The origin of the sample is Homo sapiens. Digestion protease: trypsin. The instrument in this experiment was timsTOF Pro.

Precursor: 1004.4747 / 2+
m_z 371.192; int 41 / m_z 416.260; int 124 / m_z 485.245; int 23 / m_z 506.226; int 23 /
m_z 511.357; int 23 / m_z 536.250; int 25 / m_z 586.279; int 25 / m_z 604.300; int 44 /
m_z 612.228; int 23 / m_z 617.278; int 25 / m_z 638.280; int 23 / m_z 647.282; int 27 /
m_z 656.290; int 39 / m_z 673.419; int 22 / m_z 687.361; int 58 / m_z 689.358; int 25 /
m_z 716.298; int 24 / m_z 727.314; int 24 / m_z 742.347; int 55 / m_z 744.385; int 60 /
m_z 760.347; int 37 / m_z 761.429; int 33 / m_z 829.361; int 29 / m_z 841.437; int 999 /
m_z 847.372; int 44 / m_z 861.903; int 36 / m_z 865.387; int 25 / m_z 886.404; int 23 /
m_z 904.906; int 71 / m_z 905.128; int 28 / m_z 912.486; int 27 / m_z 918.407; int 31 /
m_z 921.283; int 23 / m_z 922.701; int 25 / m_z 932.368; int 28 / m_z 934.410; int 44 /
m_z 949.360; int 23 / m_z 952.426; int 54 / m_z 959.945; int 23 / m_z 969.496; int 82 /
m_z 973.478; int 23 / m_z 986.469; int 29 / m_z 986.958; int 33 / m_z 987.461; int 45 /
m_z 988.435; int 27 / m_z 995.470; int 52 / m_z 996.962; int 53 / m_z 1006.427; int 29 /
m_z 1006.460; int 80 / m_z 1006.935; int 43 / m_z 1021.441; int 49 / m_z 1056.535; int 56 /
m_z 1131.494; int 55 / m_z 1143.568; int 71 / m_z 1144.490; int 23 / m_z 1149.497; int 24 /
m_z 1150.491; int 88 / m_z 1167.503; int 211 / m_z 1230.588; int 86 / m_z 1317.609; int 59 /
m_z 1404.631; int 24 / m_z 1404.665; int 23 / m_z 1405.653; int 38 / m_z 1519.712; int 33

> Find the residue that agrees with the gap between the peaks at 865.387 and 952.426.
gap=87.039; residue=serine (S); residue mass=87.032

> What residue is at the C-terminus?
Arginine (R).

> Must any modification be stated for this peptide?
Yes. Present: propionamide on C17.

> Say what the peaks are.
y4 416.260; y6 687.361; y7 744.385; y8 841.437; y9 912.486; y10 969.496; y10(2+) 485.245; y11 1056.535; y12 1143.568; y13 1230.588; y14 1317.609; y15 1404.665; b6 604.300; b9 865.387; b10 952.426; b13 1167.503; b4-H2O 371.192; b6-H2O 586.279; b8-H2O 760.347; b9-H2O 847.372; b10-H2O 934.410; b11-H2O 1021.441; b13-H2O 1149.497; b13-NH3 1150.491; prec-H2O(2+) 995.470

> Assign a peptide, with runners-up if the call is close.
1. SLSTTNSSSSSGAPGPC(pam)GLAR, 0.99

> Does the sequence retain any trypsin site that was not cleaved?
It has none.

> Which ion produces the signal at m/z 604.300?
m/z 604.300 is b6: the first 6 residues (SLSTTN), charge 1+.